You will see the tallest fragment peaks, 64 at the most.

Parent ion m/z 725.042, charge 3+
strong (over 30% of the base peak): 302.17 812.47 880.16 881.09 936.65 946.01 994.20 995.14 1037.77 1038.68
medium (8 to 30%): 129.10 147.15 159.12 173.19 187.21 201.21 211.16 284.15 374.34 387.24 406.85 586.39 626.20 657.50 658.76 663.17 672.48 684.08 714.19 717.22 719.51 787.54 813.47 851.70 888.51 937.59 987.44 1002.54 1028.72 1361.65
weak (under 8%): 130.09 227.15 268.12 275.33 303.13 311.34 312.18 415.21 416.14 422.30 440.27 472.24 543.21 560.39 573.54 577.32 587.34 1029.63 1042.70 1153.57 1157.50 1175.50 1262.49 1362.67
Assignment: VSDLGQFIRESEPEPDVKK, 0.99
Intensity explained: 63%; From protein: A-kinase anchor protein 10, mitochondrial (Akap10, O88845); Residues: 591-609; Protein's organism: Mus musculus; Order not fixed by the main ion series: S11-E12, P13-E14, P15-D16
Peak identities: 129.10 (y1-H2O), 147.15 (y1), 159.12 (a2), 187.21 (b2), 275.33 (y2), 284.15 (b3-H2O), 302.17 (b3), 374.34 (y3), 406.85 (y7++), 415.21 (b4), 472.24 (b5), 573.54 (b10++), 586.39 (y5), 587.34 (y5 13C), 657.50 (y11++), 663.17 (y17+++), 672.48 (b12-H2O++), 714.19 (y12++), 787.54 (y13++), 812.47 (y7), 813.47 (y7 13C), 851.70 (y14++), 880.16 (y15++), 936.65 (y16++), 994.20 (y17++), 1028.72 (y9 or y18-H2O++), 1037.77 (y18++), 1157.50 (y10), 1361.65 (b12), 1362.67 (b12 13C)

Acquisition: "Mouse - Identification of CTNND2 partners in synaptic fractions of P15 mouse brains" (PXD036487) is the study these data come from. The sample was taken from Mus musculus. The study seeks binding partners of the synaptic protein CTNND2 (delta-catenin) in developing synapses. Synaptic membrane fractions from postnatal day 15 mouse brains were immunoprecipitated with an anti-CTNND2 antibody or control rabbit IgG, and the bound proteins were identified by LC-MS/MS. Experimental condition: strain: Swiss; material: brain synaptic membrane fraction; time: postnatal day 15. The protease here was trypsin. Which instrument and fragmentation? Orbitrap Fusion and HCD. Low-resolution MS/MS; allow 0.5 m/z on fragment masses.